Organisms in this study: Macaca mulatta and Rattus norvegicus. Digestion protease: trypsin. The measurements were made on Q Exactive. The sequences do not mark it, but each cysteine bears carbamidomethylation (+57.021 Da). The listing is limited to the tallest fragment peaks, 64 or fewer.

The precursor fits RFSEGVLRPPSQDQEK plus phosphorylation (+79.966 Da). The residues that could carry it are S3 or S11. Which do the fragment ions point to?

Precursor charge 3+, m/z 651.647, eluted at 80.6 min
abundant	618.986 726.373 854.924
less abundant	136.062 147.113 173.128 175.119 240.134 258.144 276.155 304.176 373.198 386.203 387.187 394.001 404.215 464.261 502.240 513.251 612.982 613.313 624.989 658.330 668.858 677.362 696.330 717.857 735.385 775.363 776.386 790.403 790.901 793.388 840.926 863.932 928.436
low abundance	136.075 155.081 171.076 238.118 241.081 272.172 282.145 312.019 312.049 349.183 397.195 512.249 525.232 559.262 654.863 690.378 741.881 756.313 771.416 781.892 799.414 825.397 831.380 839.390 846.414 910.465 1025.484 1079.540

The modification must be on S3, not on S11, to fit b(8)++ at 513.251, y(12)++ at 677.362 and y(8) at 928.436. Modification site S3, peptide RFS(+79.97)EGVLRPPSQDQEK.

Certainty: 0.99
Fragment assignments:
y(1)	147.113
y(2)-H2O	258.144
y(2)	276.155
PPS internal	282.145
b(2)	304.176
b(3)-H3PO4	373.198
y(3)-H2O	386.203
y(3)-NH3	387.187
y(3)	404.215
b(8)-H3PO4++	464.261
b(4)-H3PO4	502.240
b(8)++	513.251
PPSQD internal	525.232
b(5)-H3PO4	559.262
p-H3PO4+++	618.986
b(6)-H3PO4	658.330
b(12)-H3PO4++	668.858
y(12)++	677.362
b(12)++	717.857
b(13)-H3PO4++	726.373
y(13)++	741.881
b(6)	756.313
b(7)-H3PO4	771.416
b(13)++	775.363
y(14)-H3PO4++	776.386
b(14)-H3PO4++	790.403
b(14)-H3PO4++ isotope	790.901
y(7)	831.380
b(14)++	839.390
b(15)-H3PO4++	854.924
y(8)	928.436
b(8)	1025.484